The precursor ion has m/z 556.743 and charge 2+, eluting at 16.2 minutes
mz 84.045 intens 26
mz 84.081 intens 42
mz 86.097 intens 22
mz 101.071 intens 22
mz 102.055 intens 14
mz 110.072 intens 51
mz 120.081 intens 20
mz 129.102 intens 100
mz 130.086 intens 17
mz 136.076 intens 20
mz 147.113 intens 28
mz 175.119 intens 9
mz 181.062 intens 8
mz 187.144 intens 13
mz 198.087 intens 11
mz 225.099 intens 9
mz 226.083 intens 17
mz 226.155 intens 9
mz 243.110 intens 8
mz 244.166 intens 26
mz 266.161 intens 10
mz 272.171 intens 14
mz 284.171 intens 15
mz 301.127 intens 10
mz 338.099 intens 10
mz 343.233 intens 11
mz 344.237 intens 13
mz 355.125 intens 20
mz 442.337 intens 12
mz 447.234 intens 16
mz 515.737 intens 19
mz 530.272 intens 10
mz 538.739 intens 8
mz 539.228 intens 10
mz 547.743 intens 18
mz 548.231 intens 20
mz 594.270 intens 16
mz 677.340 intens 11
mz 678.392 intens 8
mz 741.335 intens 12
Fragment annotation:
y1-H2O 129.102
Imm-H 110.072
Imm-K-NH3 84.081
y1 147.113
Imm-E-H2O 84.045
a1 101.071
Imm-F 120.081
b3-NH3 355.125
Imm-Y 136.076
p-NH3++ 548.231
p-H2O++ 547.743
y1-NH3 130.086
b2-NH3 226.083
y3 447.234
y4 594.270
y2 284.171
Imm-E 102.055
y5 741.335
y5-CH4SO 677.340
y2-H2O 266.161
y4-CH4SO 530.272
internal-YH 301.127
b2-H2O 225.099
b2 243.110
Possible identities:
1) QNEFM[+15.9949]YHK [0.99]
Formula: C49H69N13O15S
Matched intensity: 72%
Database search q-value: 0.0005
Protein match: Histone-lysine N-methyltransferase Smyd1 (Smyd1, P97443)
Protein positions: 453-460
Species: Mus musculus

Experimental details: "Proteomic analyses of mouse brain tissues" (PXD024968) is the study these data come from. Species: Mus musculus. The protease used was trypsin. Instrument = Q Exactive HF; fragmentation = HCD.